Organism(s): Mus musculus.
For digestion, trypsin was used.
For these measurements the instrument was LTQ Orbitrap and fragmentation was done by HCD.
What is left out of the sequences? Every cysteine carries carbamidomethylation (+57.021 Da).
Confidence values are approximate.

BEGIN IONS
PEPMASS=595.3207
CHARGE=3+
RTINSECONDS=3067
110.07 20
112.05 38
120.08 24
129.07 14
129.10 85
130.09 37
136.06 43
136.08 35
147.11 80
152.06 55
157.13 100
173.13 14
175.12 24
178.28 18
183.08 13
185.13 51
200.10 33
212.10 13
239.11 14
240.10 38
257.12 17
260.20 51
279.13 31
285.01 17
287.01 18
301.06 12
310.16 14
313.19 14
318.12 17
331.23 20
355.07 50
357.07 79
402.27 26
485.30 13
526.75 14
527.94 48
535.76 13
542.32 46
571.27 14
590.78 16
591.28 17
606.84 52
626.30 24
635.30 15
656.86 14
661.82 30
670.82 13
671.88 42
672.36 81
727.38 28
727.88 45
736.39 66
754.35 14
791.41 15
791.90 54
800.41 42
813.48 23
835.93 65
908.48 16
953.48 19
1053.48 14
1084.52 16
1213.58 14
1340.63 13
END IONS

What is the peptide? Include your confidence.
LAQQMENRPSVQAALK (99%)

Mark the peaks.
157.13,a(2)
129.10,y(1)-H2O
672.36,y(12)++
147.11,y(1)
736.39,y(13)++
835.93,y(15)++
791.90,y(14)-NH3++
606.84,y(11)++
260.20,y(2)
185.13,b(2)
542.32,y(10)++
727.88,y(13)-NH3++
800.41,y(14)++
130.09,y(1)-NH3
200.10,internal AQ
727.38,y(13)-H2O++
402.27,y(4)
813.48,y(8)
331.23,y(3)
257.12,internal QQ
791.41,y(14)-H2O++
313.19,b(3)
485.30,y(9)++

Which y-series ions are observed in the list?
y1, y2, y3, y4, y8, y9, y10, y11, y12, y13, y14 and y15.

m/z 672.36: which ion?
m/z 672.36, ion y(12)++, the last 12 residues (MENRPSVQAALK), charge 2+.

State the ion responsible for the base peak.
That peak, m/z 157.13, is a(2): the first 2 residues (LA), charge 1+, minus CO.